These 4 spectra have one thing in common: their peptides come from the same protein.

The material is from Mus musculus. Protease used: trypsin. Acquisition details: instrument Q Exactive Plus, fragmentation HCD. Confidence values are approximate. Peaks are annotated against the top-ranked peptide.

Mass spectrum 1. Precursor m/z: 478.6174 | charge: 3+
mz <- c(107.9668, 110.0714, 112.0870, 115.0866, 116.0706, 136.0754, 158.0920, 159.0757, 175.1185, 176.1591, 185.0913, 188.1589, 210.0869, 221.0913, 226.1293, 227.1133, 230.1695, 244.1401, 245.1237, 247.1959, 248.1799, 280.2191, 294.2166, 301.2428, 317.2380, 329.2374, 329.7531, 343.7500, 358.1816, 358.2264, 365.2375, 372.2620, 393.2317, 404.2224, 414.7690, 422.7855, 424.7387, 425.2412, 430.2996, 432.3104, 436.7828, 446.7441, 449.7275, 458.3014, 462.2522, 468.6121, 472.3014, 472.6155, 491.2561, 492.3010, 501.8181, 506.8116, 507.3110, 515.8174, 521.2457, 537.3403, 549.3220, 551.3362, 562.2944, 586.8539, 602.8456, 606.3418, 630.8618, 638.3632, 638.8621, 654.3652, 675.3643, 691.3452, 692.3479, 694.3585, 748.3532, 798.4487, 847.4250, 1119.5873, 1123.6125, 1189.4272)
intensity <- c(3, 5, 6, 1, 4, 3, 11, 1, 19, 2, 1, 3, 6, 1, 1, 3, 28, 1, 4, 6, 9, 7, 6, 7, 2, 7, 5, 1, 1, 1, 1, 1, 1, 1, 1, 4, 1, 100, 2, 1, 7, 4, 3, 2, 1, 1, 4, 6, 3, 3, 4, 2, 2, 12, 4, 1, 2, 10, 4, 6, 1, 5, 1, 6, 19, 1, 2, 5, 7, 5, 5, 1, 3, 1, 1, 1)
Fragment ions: 175.12 [y1]; 404.22 [y4]; 491.26 [y5]; 562.29 [y6]; 748.35 [y8]; 847.43 [y9]; 294.22 [b1^2]; 343.75 [b2^2]; 372.26 [b3^2]; 436.78 [b4^2]; 472.30 [b5^2]; 515.82 [b6^2]; 551.34 [b7^2]; 586.85 [b8^2]; 158.09 [y1-NH3]; 244.14 [y2-H2O]; 245.12 [y2-NH3]; 506.81 [b6-H2O^2]; 472.62 [parent-H2O^3]; 112.09 [immonium R-NH3]; 230.17 [whole tag]; 507.31 [b6-H2O^2 M+1]
Top candidate: [TMT6plex]-K[TMT6plex]VGEASAASR (confident)

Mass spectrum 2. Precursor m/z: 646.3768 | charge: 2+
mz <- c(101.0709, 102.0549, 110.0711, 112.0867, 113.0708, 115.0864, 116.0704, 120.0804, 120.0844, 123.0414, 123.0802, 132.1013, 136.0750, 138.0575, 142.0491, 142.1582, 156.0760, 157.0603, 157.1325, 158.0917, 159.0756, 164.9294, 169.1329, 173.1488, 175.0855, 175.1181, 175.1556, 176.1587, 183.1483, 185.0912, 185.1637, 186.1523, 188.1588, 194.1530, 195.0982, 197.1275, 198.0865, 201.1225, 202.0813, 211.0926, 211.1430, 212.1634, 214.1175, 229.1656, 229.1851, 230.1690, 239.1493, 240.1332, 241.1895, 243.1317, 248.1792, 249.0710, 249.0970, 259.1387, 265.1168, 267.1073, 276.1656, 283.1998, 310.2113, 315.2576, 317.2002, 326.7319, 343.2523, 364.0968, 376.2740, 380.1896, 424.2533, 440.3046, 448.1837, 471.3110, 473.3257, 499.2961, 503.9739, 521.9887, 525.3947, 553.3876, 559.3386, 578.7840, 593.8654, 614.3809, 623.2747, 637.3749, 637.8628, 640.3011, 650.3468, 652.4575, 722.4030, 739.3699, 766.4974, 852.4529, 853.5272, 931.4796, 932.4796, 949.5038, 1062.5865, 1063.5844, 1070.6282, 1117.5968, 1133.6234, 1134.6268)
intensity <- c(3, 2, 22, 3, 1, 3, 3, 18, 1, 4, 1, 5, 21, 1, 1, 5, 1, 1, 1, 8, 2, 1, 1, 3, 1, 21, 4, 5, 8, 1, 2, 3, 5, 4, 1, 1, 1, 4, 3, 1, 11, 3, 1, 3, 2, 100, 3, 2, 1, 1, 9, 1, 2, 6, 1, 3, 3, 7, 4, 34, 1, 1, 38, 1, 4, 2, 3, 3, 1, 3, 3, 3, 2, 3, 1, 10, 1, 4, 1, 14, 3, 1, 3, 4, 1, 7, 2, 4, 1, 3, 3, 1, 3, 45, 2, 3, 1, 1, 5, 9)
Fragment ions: 175.12 [y1]; 276.17 [y2]; 640.30 [y5]; 739.37 [y6]; 852.45 [y7]; 949.50 [y8]; 343.25 [b1]; 440.30 [b2]; 553.39 [b3]; 652.46 [b4]; 766.50 [b5]; 853.53 [b6]; 158.09 [y1-NH3]; 259.14 [y2-NH3]; 623.27 [y5-NH3]; 932.48 [y8-NH3]; 315.26 [a1]; 525.39 [a3]; 637.37 [parent-H2O^2]; 637.86 [parent-NH3^2]; 310.21 [int(PLV)]; 424.25 [int(PLVN)]; 112.09 [immonium R-NH3]; 136.08 [immonium Y]; 230.17 [whole tag]
Top candidate: [TMT6plex]-LPLVNSYTR (confident)

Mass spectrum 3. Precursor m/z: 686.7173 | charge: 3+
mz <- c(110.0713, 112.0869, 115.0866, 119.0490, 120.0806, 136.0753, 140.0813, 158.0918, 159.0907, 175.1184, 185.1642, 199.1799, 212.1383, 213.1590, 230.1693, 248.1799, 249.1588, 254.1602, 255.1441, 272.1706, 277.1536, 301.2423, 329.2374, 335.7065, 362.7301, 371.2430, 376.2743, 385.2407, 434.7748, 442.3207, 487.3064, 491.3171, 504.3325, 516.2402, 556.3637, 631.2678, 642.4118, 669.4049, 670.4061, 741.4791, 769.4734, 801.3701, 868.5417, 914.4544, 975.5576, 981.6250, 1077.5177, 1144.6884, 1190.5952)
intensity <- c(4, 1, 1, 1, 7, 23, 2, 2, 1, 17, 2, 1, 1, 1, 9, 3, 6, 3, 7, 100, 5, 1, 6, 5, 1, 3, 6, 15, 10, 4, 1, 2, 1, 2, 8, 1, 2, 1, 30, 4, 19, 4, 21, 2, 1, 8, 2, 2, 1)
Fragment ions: 175.12 [y1]; 272.17 [y2]; 516.24 [y4]; 631.27 [y5]; 801.37 [y7]; 914.45 [y8]; 1077.52 [y9]; 1190.60 [y10]; 329.24 [b1]; 442.32 [b2]; 556.36 [b3]; 670.41 [b4]; 769.47 [b5]; 868.54 [b6]; 981.63 [b7]; 1144.69 [b8]; 158.09 [y1-NH3]; 254.16 [y2-H2O]; 255.14 [y2-NH3]; 301.24 [a1]; 642.41 [a4]; 741.48 [a5]; 185.16 [int(VI-CO)]; 213.16 [int(VI)]; 249.16 [int(IY-CO)]; 277.15 [int(IY)]; 112.09 [immonium R-NH3]; 136.08 [immonium Y]; 230.17 [whole tag]
Top candidate: [TMT6plex]-VLNNVVIYLLGDEDPR (confident)

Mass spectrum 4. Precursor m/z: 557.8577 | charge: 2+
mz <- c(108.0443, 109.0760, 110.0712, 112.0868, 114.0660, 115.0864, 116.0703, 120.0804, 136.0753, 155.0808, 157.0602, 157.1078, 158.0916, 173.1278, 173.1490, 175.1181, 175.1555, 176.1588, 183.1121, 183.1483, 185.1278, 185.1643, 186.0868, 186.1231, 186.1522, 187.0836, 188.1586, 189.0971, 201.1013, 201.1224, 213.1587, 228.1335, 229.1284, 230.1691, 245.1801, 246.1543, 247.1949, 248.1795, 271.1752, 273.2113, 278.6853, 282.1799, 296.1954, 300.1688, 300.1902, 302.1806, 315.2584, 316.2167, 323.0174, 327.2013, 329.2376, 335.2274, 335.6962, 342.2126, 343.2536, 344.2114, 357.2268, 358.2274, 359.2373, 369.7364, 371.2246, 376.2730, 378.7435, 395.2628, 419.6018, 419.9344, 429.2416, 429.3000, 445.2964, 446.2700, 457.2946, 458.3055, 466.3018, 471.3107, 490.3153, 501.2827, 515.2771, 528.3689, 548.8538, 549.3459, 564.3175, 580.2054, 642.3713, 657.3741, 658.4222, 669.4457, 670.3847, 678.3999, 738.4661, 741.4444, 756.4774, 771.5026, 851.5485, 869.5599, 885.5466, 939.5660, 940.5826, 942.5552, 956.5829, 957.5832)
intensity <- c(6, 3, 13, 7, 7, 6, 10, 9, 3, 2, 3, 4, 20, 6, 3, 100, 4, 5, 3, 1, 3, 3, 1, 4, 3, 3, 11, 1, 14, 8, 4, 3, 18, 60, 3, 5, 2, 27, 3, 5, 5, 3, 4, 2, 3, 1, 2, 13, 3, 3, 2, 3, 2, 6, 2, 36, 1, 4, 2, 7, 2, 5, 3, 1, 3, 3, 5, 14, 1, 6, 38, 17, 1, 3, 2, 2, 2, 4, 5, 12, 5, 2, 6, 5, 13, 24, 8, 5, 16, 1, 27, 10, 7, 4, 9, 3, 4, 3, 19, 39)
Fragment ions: 175.12 [y1]; 246.15 [y2]; 359.24 [y3]; 446.27 [y4]; 658.42 [y6]; 771.50 [y7]; 344.21 [b1]; 457.29 [b2]; 669.45 [b4]; 756.48 [b5]; 869.56 [b6]; 157.11 [y1-H2O]; 158.09 [y1-NH3]; 229.13 [y2-NH3]; 342.21 [y3-NH3]; 429.24 [y4-NH3]; 271.18 [y5-H2O^2]; 738.47 [b5-H2O]; 851.55 [b6-H2O]; 316.22 [a1]; 429.30 [a2]; 528.37 [a3]; 548.85 [parent-H2O^2]; 549.35 [parent-NH3^2]; 173.13 [int(IS-CO)]; 183.11 [int(IS-H2O)]; 185.13 [int(LA)]; 185.16 [int(IV-CO)]; 201.12 [int(IS)]; 213.16 [int(IV)]; 282.18 [int(VIS-H2O)]; 300.19 [int(VIS)]; 112.09 [immonium R-NH3]; 230.17 [whole tag]
Top candidate: [TMT6plex]-NIVISLAR (confident)

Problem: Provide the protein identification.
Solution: Huntingtin (Htt, P42859).